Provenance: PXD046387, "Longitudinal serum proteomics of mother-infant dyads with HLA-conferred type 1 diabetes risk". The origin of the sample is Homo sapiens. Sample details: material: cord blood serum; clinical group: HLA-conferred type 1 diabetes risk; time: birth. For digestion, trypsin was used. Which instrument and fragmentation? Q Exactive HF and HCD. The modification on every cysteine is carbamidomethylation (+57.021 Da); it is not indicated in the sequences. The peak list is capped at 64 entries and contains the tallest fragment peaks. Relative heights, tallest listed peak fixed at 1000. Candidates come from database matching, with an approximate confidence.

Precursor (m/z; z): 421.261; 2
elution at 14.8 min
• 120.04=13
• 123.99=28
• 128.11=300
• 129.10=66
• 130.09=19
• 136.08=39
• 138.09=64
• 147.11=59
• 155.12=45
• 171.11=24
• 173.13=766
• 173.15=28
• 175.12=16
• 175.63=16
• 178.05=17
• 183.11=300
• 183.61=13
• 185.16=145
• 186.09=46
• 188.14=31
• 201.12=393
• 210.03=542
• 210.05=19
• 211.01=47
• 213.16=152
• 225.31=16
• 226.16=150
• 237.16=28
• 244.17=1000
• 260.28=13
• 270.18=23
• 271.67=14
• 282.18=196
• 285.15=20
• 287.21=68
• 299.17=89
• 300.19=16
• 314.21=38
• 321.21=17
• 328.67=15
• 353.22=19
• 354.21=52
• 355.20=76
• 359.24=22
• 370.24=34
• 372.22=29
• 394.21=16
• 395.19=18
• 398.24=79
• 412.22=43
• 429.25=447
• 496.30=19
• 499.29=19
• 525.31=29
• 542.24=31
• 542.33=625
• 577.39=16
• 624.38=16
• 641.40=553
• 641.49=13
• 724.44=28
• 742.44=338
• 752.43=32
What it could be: {"VTVLGQPK": 0.99}
Modified residues: none | Elemental formula: C38H68N10O11 | Theoretical neutral mass: 840.5069 Da | Matched intensity: 78% | Observed mass: 840.507 Da | Order not shown by the fragments: none
Peaks accounted for: 129.10 y1-H2O | 130.09 y1-NH3 | 147.11 y1 | 171.11 int(LG) | 173.13 a2 | 183.11 b2-H2O | 185.16 int(VL-CO) | 186.09 int(GQ) | 201.12 b2 | 213.16 int(VL) | 226.16 y2-H2O | 244.17 y2 | 270.18 int(VLG) | 271.67 y5 2+ | 282.18 b3-H2O | 299.17 int(LGQ) | 300.19 b3 | 314.21 int(TVL) | 321.21 y6 2+ | 354.21 y3-H2O | 355.20 y3-NH3 | 372.22 y3 | 398.24 int(VLGQ) | 412.22 y4-NH3 | 429.25 y4 | 525.31 y5-NH3 | 542.33 y5 | 641.40 y6 | 724.44 y7-H2O | 742.44 y7